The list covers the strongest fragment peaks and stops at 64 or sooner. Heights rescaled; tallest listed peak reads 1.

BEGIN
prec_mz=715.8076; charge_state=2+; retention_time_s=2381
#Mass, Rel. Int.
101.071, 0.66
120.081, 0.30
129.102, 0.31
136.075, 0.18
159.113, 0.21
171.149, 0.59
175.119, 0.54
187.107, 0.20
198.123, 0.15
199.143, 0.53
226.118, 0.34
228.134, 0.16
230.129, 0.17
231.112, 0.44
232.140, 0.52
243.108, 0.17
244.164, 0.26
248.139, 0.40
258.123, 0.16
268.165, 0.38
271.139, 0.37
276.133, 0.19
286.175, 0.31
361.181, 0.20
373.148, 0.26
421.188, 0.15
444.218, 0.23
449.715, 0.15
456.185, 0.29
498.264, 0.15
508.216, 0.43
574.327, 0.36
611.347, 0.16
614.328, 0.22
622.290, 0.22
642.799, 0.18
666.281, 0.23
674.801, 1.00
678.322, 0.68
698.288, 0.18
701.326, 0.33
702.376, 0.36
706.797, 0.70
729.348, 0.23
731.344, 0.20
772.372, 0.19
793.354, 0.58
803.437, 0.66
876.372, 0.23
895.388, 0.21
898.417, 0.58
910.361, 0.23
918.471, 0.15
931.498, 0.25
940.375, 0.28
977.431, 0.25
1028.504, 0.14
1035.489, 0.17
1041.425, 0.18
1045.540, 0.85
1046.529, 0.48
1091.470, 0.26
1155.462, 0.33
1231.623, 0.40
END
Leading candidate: QFNTM[Oxidation]DGIM[Oxidation]EGR [0.99]
Modifications: oxidation on M5 and oxidation on M9
Calculated monoisotopic mass: 1429.5966 Da
Cleavages seen: 9 of 11
Protein match: H(+)-exporting diphosphatase (AXG93_4689s1650, A0A176WKK0)
Position in protein: 610-621
Protein's organism: Marchantia polymorpha
Neutral mass: 1429.601 Da
Fragment assignments: 101.07 a1, 120.08 imm F, 175.12 y1, 232.14 y2, 248.14 a2, 258.12 b2-H2O, 276.13 b2, 361.18 y3, 373.15 b3-NH3, 444.22 y4-CH4SO, 508.22 y4, 678.32 y6, 706.80 precursor-H2O^2, 729.35 y7-CH4SO, 793.35 y7, 940.38 y8, 977.43 y9-CH4SO, 1041.43 y9, 1091.47 y10-CH4SO, 1155.46 y10

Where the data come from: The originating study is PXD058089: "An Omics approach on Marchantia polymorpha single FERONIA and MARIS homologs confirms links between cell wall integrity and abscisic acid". Sample: Marchantia polymorpha. Conditions of this sample: run type: fraction series; material: thallus with rhizoids; pooled conditions: Tak-1, Tak-2, Mpfer-1, Mpmri-1; extract: strong cation exchange fractionation; fraction: SCX fraction 5. Proteolysis: trypsin. Spectra were recorded on Q Exactive Plus using HCD fragmentation.